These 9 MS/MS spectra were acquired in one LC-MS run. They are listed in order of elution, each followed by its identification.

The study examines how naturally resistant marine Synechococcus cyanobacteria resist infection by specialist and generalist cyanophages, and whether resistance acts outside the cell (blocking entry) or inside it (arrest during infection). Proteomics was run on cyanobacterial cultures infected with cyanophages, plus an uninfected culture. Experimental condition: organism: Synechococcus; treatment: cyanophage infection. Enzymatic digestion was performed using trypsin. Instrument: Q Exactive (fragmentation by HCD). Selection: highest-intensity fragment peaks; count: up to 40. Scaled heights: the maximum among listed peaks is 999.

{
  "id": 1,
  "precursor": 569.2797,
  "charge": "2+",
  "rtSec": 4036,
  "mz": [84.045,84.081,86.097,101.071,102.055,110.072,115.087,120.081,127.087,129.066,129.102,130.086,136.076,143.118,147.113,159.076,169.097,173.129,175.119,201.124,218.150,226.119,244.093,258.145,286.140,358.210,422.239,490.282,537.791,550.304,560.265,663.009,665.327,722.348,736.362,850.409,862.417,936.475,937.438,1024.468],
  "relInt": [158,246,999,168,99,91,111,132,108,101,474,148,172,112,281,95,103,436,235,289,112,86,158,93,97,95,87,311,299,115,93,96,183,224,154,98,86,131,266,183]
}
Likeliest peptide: LSSNADQGFAK 0.99
Monoisotopic mass: 1136.5462 Da
Fragment assignments: 86.097 immonium L/I, 129.102 y_1-H2O, 173.129 a_2, 201.124 b_2, 147.113 y_1, 937.438 y_9, 84.081 immonium K-NH3, 1024.468 y_10, 665.327 y_6, 101.071 immonium Q, 244.093 internal DQ, 84.045 immonium Q-NH3, 736.362 y_7, 130.086 y_1-NH3, 120.081 immonium F, 550.304 y_5, 218.150 y_2, 850.409 y_8, 422.239 y_4

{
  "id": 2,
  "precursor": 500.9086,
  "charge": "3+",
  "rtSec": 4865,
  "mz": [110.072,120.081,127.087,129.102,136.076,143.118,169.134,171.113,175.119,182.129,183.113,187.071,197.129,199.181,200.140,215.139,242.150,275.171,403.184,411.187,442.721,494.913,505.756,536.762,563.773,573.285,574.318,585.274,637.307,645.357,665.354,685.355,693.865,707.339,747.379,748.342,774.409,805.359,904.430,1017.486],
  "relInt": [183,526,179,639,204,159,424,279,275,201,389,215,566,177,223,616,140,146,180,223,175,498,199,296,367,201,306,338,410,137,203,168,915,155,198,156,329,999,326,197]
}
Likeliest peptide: ELADAPVGYSGHER 0.90
Monoisotopic mass: 1499.7005 Da
Fragment assignments: 805.359 y_7, 215.139 a_2, 585.274 y_5, 904.430 y_8, 536.762 y_10++, 175.119 y_1, 411.187 b_4-H2O, 136.076 immonium Y, 110.072 immonium H, 403.184 y_7++, 748.342 y_6
Apparently also in the isolation window: IGALKEDQAGLEQK, charge 3, m/z 500.61; its peaks: 171.113 b_2, 242.150 b_3, 275.171 y_2, 574.318 y_5, 645.357 y_6, 1017.486 y_9

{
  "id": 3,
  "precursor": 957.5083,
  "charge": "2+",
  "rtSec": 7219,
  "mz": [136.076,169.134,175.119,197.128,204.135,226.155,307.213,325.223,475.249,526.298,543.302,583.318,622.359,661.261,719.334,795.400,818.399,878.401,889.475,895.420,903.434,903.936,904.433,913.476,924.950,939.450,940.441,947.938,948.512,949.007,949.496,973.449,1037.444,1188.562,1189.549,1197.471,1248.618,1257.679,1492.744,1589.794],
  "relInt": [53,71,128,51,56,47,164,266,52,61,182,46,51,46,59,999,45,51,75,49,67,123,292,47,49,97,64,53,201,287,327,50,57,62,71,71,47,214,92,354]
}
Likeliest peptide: KPVPPFTTSTLQQEANR 0.90
Monoisotopic mass: 1913.0007 Da
Fragment assignments: 795.400 y_14++, 1589.794 y_14, 325.223 b_3, 307.213 b_3-H2O, 175.119 y_1, 1492.744 y_13, 169.134 internal PV-CO, 197.128 internal PV, 226.155 b_2, 1248.618 y_11

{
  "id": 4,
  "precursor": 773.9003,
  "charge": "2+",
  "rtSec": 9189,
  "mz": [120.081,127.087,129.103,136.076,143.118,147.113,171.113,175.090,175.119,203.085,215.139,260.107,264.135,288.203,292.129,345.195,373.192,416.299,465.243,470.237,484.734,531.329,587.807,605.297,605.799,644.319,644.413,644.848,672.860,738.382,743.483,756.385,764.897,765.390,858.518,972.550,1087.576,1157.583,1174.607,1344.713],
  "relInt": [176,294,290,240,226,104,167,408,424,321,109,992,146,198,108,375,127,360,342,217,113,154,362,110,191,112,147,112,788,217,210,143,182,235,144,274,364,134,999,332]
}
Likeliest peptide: AMGLSDNDVLDKLR 0.99
Monoisotopic mass: 1545.7821 Da
Fragment assignments: 1174.607 y_10, 260.107 b_3, 672.860 y_12++, 175.119 y_1, 175.090 a_2, 345.195 a_4, 1087.576 y_9, 587.807 y_10++, 416.299 y_3, 1344.713 y_12, 203.085 b_2, 972.550 y_8, 765.390 prec-NH3++, 143.118 internal GL-CO, 738.382 y_13++, 743.483 y_6, 288.203 y_2, 764.897 prec-H2O++, 171.113 internal GL, 531.329 y_4, 644.413 y_5, 1157.583 y_10-NH3, 373.192 b_4

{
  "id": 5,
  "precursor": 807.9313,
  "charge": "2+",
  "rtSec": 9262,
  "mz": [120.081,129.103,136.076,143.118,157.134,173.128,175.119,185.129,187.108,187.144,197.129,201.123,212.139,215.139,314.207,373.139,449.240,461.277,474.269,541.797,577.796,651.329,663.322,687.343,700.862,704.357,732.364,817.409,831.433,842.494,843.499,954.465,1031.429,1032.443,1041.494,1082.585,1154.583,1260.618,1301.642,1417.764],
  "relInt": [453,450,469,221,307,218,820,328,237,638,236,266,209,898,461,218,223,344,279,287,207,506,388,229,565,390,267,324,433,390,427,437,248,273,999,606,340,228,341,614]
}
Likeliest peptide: TIVFISHDLDEAVR 0.99
Monoisotopic mass: 1613.8413 Da
Fragment assignments: 1041.494 y_9, 215.139 b_2, 175.119 y_1, 187.144 a_2, 700.862 y_12++, 651.329 y_11++, 314.207 b_3, 120.081 immonium F, 954.465 y_8, 461.277 b_4, 1301.642 y_11, 1154.583 y_10, 817.409 y_7, 474.269 y_4, 201.123 internal IS, 197.129 b_2-H2O, 173.128 internal IS-CO, 577.796 y_10++

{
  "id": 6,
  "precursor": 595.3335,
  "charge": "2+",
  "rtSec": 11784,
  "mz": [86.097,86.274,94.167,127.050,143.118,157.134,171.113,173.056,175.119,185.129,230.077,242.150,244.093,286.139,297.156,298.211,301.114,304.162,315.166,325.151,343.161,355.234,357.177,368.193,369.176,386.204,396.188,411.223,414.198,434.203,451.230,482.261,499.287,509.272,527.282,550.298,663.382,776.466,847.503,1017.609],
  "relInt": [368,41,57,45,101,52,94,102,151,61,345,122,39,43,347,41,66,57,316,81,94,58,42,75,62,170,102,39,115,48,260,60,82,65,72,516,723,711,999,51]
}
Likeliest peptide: GDGLALLVFER 0.99
Monoisotopic mass: 1188.6503 Da
Fragment assignments: 847.503 y_7, 663.382 y_5, 776.466 y_6, 550.298 y_4, 86.097 immonium L/I, 230.077 b_3, 315.166 a_4, 451.230 y_3, 386.204 a_5, 175.119 y_1, 242.150 internal GLA, 414.198 b_5, 396.188 b_5-H2O, 173.056 b_2, 143.118 internal GL-CO, 343.161 b_4, 171.113 internal GL, 499.287 a_6, 325.151 b_4-H2O, 527.282 b_6, 509.272 b_6-H2O, 185.129 internal LA, 355.234 internal GLAL, 304.162 y_2, 157.134 internal LA-CO, 1017.609 y_9, 434.203 y_3-NH3, 286.139 internal DGL, 357.177 internal DGLA, 298.211 internal LAL

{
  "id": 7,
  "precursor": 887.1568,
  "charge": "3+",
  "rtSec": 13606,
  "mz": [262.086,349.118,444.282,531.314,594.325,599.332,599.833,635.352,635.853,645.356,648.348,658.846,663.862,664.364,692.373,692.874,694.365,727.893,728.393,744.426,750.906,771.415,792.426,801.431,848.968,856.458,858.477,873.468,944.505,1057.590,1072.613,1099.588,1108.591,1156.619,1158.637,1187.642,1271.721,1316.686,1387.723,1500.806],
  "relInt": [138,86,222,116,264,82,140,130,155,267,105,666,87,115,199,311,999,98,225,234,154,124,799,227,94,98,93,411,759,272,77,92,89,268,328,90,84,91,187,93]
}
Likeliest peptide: IHELRPLTLDEALTLAEVNSPSLK 0.90
Monoisotopic mass: 2658.4592 Da
Fragment assignments: 944.505 y_9, 873.468 y_8, 1158.637 y_11, 1057.590 y_10, 645.356 y_6, 744.426 y_7, 444.282 y_4, 531.314 y_5, 727.893 y_14-NH3++, 1099.588 b_20-H2O++, 1108.591 b_20++, 1271.721 y_12

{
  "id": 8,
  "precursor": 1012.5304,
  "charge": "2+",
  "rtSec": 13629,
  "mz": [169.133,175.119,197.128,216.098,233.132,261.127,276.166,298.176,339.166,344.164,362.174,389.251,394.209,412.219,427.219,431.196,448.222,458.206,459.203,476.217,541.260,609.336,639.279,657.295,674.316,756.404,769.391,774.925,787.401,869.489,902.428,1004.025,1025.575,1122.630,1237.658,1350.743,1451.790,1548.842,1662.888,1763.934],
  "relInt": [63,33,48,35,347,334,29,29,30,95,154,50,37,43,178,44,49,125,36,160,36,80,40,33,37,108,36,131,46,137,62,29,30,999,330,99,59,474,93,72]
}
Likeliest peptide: M(ox)ITNPTLDPGVIFGYLTR 0.99
Monoisotopic mass: 2023.0448 Da
Fragment assignments: 1122.630 y_10, 1548.842 y_14, 233.132 a_2, 261.127 b_2, 1237.658 y_11, 427.219 internal PTLD, 476.217 b_4, 362.174 b_3, 869.489 y_7, 774.925 y_14++, 458.206 b_4-H2O, 756.404 y_6, 1350.743 y_12, 344.164 b_3-H2O, 1662.888 y_15, 609.336 y_5, 1763.934 y_16, 902.428 b_8, 1451.790 y_13, 389.251 y_3, 448.222 a_4, 197.128 b_2-CH4SO, 787.401 b_7, 412.219 b_4-CH4SO, 674.316 b_6, 769.391 b_7-H2O, 216.098 internal TN, 657.295 b_6-NH3, 175.119 y_1, 1025.575 y_9, 298.176 b_3-CH4SO, 276.166 y_2, 1004.025 prec-NH3++

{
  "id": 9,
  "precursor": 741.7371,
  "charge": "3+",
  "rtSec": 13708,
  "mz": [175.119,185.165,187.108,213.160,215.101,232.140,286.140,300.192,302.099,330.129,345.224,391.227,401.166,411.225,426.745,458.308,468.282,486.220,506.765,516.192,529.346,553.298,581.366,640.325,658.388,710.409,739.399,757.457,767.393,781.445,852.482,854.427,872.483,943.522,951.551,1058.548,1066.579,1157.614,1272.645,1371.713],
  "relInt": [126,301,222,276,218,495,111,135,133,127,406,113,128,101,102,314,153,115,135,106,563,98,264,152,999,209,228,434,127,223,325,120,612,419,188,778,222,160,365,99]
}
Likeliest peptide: IVSPAIEAAVDVDADVEALLGR 0.99
Monoisotopic mass: 2222.1794 Da
Fragment assignments: 658.388 y_6, 1058.548 y_10, 872.483 y_8, 529.346 y_5, 232.140 y_2, 757.457 y_7, 943.522 y_9, 345.224 y_3, 1272.645 y_12, 852.482 b_9, 458.308 y_4, 185.165 a_2, 213.160 b_2, 581.366 b_6, 781.445 b_8, 1066.579 b_11, 187.108 internal VS, 215.101 internal VD, 710.409 b_7, 951.551 b_10, 1157.614 y_11, 468.282 b_5, 300.192 b_3, 302.099 internal DAD, 401.166 internal DVDA, 330.129 internal DVD, 175.119 y_1, 286.140 internal AVD, 411.225 internal PAIE, 1371.713 y_13, 553.298 internal PAIEAA